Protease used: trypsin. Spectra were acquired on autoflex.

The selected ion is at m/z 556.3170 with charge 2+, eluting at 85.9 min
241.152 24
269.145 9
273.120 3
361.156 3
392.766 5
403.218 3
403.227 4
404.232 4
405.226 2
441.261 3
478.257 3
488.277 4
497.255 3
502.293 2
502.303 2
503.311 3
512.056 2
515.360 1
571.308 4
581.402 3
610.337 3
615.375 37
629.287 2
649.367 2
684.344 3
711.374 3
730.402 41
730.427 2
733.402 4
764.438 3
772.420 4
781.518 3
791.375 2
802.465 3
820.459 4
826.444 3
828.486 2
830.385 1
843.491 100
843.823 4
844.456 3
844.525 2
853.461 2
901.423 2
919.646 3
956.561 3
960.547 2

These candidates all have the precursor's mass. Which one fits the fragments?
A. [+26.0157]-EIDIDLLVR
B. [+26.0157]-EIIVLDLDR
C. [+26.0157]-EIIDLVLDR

C
For the b and y ions, the match counts are 5 for A, 5 for B and 9 for C.

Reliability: 90%
Interpreted peaks: 843.491: y7, 730.402: y6, 615.375: y5, 241.152: a2, 269.145: b2, 403.227: y3, 273.120: y2-NH3, 497.255: b4, 826.444: y7-NH3, 956.561: y8, 610.337: b5, 502.303: y4